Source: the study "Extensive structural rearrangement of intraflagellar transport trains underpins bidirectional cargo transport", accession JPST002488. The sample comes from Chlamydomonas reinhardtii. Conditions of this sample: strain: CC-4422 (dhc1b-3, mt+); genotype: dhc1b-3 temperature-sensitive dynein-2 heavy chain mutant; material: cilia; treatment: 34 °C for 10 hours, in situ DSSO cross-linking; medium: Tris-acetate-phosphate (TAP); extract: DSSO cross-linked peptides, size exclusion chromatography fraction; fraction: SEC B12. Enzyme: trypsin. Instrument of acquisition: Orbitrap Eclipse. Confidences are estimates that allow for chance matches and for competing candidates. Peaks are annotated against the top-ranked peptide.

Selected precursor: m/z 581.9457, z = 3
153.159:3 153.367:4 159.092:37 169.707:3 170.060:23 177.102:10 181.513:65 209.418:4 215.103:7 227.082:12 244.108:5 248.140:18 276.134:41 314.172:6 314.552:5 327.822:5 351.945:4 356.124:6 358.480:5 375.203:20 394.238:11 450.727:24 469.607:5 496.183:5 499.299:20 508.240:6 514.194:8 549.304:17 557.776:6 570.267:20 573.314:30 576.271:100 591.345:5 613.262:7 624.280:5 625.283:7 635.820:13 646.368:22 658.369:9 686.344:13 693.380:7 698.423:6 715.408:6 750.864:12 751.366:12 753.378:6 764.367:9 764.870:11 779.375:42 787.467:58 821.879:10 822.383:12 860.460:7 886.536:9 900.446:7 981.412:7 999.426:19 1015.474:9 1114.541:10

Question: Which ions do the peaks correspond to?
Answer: imm W at 159.092, b2 at 244.108, int(VVD) at 314.172, y7^2+ at 450.727, y8^2+ at 508.240, y9^2+ at 557.776, p-17^3+ at 576.271, y5 at 625.283, y11^2+ at 635.820, y12^2+ at 686.344, y13^2+ at 750.864, y13^2+ iso1 at 751.366, y6 at 753.378, y14^2+ at 779.375, y7 at 900.446, y8 at 1015.474, y9 at 1114.541

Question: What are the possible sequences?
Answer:
1. WGETGVVDFKDEFSK (0.99)